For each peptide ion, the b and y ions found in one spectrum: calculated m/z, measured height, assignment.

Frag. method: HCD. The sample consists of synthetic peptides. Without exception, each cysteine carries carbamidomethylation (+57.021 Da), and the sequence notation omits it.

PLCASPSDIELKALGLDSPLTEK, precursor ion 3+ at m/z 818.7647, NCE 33
147.113 28 y(1)
211.144 96 b(2)
276.155 20 y(2)
371.175 86 b(3)
377.203 50 y(3)
442.212 31 b(4)
490.287 6 y(4)
529.244 43 b(5)
587.340 59 y(5)
626.297 5 b(6)
636.364 16 y(12)++
674.372 71 y(6)
691.853 13 b(13)++
692.906 9 y(13)++
713.329 5 b(7)
748.395 7 b(14)++
757.427 6 y(14)++
776.906 4 b(15)++
789.399 33 y(7)
813.969 9 y(15)++
828.356 34 b(8)
871.483 6 y(16)++
902.483 22 y(8)
959.504 100 y(9)
963.525 50 y(18)++
1007.041 31 y(19)++
1042.560 29 y(20)++
1070.482 28 b(10)
1072.589 60 y(10)
1122.575 41 y(21)++
1143.626 79 y(11)
1179.117 10 y(22)++
1183.566 14 b(11)
1271.721 29 y(12)
1384.805 13 y(13)
1513.847 9 y(14)
1626.931 5 y(15)

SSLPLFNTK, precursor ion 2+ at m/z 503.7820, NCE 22
147.113 3 y(1)
175.071 7 b(2)
248.160 1 y(2)
288.155 8 b(3)
360.208 45 y(6)++
362.203 1 y(3)
385.208 1 b(4)
416.750 25 y(7)++
498.292 1 b(5)
509.272 3 y(4)
622.356 3 y(5)
645.361 1 b(6)
719.409 100 y(6)
832.493 7 y(7)
919.525 1 y(8)

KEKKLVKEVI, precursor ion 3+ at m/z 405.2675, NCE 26
132.102 67 y(1)
231.170 7 y(2)
257.671 9 b(4)++
258.145 4 b(2)
294.192 1 y(5)++
314.213 9 b(5)++
350.734 2 y(6)++
363.747 6 b(6)++
386.240 6 b(3)
414.781 4 y(7)++
427.795 7 b(7)++
478.829 8 y(8)++
488.308 11 y(4)
492.316 26 b(8)++
514.335 5 b(4)
541.850 100 b(9)++
543.350 13 y(9)++
587.376 15 y(5)
627.419 2 b(5)
700.460 6 y(6)
726.487 9 b(6)
854.582 2 b(7)
983.625 2 b(8)

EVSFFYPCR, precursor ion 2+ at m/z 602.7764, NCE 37
175.119 34 y(1)
229.118 23 b(2)
298.136 30 y(4)++
316.150 7 b(3)
335.150 6 y(2)
432.202 100 y(3)
445.205 9 y(6)++
595.266 78 y(4)
742.334 83 y(5)
889.403 26 y(6)
976.435 77 y(7)

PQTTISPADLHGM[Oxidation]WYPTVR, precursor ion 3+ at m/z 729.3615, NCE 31
175.119 18 y(1)
226.119 100 b(2)
274.187 3 y(2)
327.166 31 b(3)
375.235 3 y(3)
428.214 13 b(4)
472.288 39 y(4)
541.298 4 b(5)
581.299 2 b(11)++
581.777 21 y(9)++
628.330 4 b(6)
635.351 15 y(5)
638.319 19 y(10)++
683.327 1 b(13)++
695.832 5 y(11)++
731.351 4 y(12)++
779.877 49 y(13)++
796.420 2 b(8)
821.430 15 y(6)
823.393 49 y(14)++
879.935 12 y(15)++
911.447 6 b(9)
930.459 13 y(16)++
968.466 5 y(7)
980.983 26 y(17)++
1024.531 2 b(10)
1025.487 29 y(8)
1162.546 11 y(9)
1275.630 3 y(10)
1390.657 1 y(11)
1558.747 3 y(13)

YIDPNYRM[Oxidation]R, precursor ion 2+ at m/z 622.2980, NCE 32
175.119 8 y(1)
277.155 5 b(2)
392.182 4 b(3)
426.711 100 y(6)++
484.224 2 y(7)++
852.414 2 y(6)
922.442 1 b(7)
1080.526 1 y(8)

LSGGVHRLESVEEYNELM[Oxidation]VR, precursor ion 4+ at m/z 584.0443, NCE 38
175.119 57 y(1)
201.123 25 b(2)
258.145 2 b(3)
267.657 6 y(4)++
274.187 41 y(2)
315.166 11 b(4)
354.201 3 b(7)++
410.743 6 b(8)++
414.235 3 b(5)
421.223 100 y(3)
422.226 19 b(12)+++
475.264 32 b(9)++
518.780 69 b(10)++
534.307 81 y(4)
551.294 9 b(6)
568.315 25 b(11)++
632.836 88 b(12)++
663.349 45 y(5)
697.357 72 b(13)++
707.395 15 b(7)
777.392 29 y(6)
778.889 6 b(14)++
820.479 7 b(8)
835.910 3 b(15)++
940.456 3 y(7)
949.521 21 b(9)
1036.553 14 b(10)
1135.622 10 b(11)
1264.664 13 b(12)
1393.707 9 b(13)

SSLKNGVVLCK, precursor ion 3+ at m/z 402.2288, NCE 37
147.113 24 y(1)
175.071 12 b(2)
260.152 1 y(4)++
288.155 1 b(3)
307.143 100 y(2)
420.228 42 y(3)
459.266 2 y(8)++
519.296 26 y(4)
530.293 2 b(5)
559.324 2 y(10)++
587.315 13 b(6)
618.364 1 y(5)
675.386 3 y(6)
686.383 2 b(7)
789.429 5 y(7)
917.524 2 y(8)

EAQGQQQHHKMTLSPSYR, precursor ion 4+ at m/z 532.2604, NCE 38
175.119 22 y(1)
201.087 3 b(2)
261.637 33 y(4)++
305.153 2 y(5)++
329.146 1 b(3)
338.182 9 y(2)
407.213 1 y(10)+++
425.214 41 y(3)
435.204 2 b(11)+++
477.739 1 y(8)++
522.267 100 y(4)
541.787 1 y(9)++
586.781 2 b(10)++
599.965 3 y(15)+++
609.299 45 y(5)
610.316 19 y(10)++
651.307 1 b(17)+++
678.846 5 y(11)++
722.383 18 y(6)
823.431 25 y(7)
899.444 4 y(15)++
954.471 23 y(8)
1082.566 8 y(9)
1219.625 5 y(10)

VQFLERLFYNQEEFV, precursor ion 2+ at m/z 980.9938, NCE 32
118.086 16 y(1)
228.134 100 b(2)
265.155 76 y(2)
375.203 31 b(3)
719.878 19 b(11)++
773.430 42 b(6)
886.515 40 b(7)
1033.583 84 b(8)
1196.646 79 b(9)
1310.689 52 b(10)
1438.748 24 b(11)
1567.790 21 b(12)
1696.833 25 b(13)

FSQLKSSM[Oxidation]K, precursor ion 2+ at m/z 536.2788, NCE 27
147.113 100 y(1)
235.108 27 b(2)
363.166 19 b(3)
419.229 32 y(7)++
462.745 49 y(8)++
468.212 28 y(4)
476.250 16 b(4)
596.307 42 y(5)
709.391 33 y(6)
837.450 19 y(7)